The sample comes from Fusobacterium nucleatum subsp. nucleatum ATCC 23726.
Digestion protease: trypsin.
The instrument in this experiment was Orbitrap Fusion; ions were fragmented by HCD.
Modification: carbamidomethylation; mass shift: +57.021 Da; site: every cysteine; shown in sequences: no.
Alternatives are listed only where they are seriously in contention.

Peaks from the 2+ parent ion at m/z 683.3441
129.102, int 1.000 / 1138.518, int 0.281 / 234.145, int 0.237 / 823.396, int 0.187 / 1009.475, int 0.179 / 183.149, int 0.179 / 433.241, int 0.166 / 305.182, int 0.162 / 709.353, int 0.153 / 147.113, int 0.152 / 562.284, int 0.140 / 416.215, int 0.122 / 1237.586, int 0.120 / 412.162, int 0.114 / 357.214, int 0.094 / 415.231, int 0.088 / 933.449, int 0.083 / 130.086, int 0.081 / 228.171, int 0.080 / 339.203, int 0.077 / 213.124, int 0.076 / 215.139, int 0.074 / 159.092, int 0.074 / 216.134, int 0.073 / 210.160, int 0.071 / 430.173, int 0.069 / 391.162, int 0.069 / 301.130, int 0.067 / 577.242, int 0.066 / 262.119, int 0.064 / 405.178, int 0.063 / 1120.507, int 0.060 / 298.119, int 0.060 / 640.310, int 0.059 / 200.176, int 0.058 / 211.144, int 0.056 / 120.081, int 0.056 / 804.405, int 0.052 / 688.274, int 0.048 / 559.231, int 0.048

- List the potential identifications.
  1) KVEWNFEQASK	high

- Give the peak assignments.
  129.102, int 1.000 y1-18 / 1138.518, int 0.281 y9 / 234.145, int 0.237 y2 / 823.396, int 0.187 y7 / 1009.475, int 0.179 y8 / 183.149, int 0.179 unknown / 433.241, int 0.166 y4 / 305.182, int 0.162 y3 / 709.353, int 0.153 y6 / 147.113, int 0.152 y1 / 562.284, int 0.140 y5 / 416.215, int 0.122 y4-17 / 1237.586, int 0.120 y10 / 412.162, int 0.114 int EWN-18 / 357.214, int 0.094 b3 / 415.231, int 0.088 y4-18 / 933.449, int 0.083 b7 / 130.086, int 0.081 y1-17 / 228.171, int 0.080 b2 / 339.203, int 0.077 b3-18 / 213.124, int 0.076 unknown / 215.139, int 0.074 unknown / 159.092, int 0.074 imm W / 216.134, int 0.073 y2-18 / 210.160, int 0.071 b2-18 / 430.173, int 0.069 int EWN / 391.162, int 0.069 int NFE / 301.130, int 0.067 int WN / 577.242, int 0.066 int EWNF / 262.119, int 0.064 int NF / 405.178, int 0.063 int FEQ / 1120.507, int 0.060 y9-18 / 298.119, int 0.060 unknown / 640.310, int 0.059 b5-17 / 200.176, int 0.058 a2 / 211.144, int 0.056 b2-17 / 120.081, int 0.056 imm F / 804.405, int 0.052 b6 / 688.274, int 0.048 unknown / 559.231, int 0.048 unknown

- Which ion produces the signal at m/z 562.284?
  The peak at m/z 562.284 is the ion y5, which here means the last 5 residues (EQASK), charge 1+.

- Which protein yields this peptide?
  Glutamine--fructose-6-phosphate aminotransferase [isomerizing] (glmS, Q8RG65), residues 236 to 246.

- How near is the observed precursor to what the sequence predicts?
  Calculated m/z 683.3435 implies an error of +0.9 ppm.